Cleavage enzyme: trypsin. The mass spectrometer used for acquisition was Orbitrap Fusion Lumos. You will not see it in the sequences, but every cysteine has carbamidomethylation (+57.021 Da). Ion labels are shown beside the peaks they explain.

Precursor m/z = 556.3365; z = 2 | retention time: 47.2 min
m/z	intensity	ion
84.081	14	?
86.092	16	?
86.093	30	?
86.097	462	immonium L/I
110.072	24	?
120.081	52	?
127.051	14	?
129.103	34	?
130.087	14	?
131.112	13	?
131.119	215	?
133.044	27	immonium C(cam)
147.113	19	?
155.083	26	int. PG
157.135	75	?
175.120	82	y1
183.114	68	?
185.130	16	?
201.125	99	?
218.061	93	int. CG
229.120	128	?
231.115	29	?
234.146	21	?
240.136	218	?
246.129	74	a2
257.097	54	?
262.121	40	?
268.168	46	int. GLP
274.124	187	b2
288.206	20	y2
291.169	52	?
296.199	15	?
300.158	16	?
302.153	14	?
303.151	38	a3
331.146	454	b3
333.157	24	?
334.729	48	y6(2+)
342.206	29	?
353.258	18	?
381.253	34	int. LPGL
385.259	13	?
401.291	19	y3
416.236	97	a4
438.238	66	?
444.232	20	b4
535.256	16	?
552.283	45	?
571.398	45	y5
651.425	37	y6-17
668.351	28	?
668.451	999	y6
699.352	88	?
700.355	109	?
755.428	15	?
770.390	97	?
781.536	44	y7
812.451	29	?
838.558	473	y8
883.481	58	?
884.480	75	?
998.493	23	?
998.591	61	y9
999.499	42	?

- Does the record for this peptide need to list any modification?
  No.

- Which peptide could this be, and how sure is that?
    LCGLPGLILR (very strong, 99%)

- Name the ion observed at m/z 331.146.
  The ion at m/z 331.146 is b3, corresponding to the first 3 residues (LCG), charge 1+.

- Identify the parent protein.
  GLPGLI family protein (CTM50_03300, A0A2D3N9R3), residues 188 to 197 (shared; other genes: 10).